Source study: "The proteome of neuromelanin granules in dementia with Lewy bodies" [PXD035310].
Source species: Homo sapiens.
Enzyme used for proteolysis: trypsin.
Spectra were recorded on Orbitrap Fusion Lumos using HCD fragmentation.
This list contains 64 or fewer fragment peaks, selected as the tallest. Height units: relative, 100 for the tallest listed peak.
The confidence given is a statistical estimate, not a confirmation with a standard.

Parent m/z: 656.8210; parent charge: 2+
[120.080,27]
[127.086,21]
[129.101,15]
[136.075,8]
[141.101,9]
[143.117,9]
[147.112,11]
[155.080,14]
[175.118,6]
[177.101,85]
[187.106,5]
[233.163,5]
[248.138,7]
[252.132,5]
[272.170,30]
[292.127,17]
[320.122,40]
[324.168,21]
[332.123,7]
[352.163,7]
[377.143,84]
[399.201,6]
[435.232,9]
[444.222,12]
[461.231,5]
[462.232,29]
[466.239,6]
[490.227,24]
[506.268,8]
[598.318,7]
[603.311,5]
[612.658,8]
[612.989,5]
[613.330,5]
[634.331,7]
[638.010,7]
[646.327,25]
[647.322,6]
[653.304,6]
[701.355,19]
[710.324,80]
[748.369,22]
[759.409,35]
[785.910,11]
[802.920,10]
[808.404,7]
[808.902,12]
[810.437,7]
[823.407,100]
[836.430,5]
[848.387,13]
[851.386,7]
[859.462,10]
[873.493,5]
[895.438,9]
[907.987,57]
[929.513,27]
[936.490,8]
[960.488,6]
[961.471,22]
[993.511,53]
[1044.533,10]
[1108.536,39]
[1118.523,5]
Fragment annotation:
175.118  y(1) +R
272.170  y(2) +P
435.232  y(3) +Y
506.268  y(4) +A
653.304  y(5) +M(+15.99)
710.324  y(6) +G
823.407  y(7) +L
936.490  y(8) +I
993.511  y(9) +G
1108.536  y(10) +D
320.122  b(2) +(+57.02)-FD
377.143  b(3) +G
490.227  b(4) +I
603.311  b(5) +L
646.327  y(6)-CH4SO
759.409  y(7)-CH4SO
929.513  y(9)-CH4SO
1044.533  y(10)-CH4SO
177.101  a(1)
292.127  a(2)
462.232  a(4)
120.080  immonium F
136.075  immonium Y
Top hit: (+57.02)-FDGILGM(+15.99)AYPR
P(correct): 0.85
PTMs: carbamidomethylation on the N-terminus and oxidation on M7
Mass error: -0.5 ppm
Share of listed intensity explained: 63%
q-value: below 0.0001
Species: Homo sapiens
Measured neutral mass: 1311.627 Da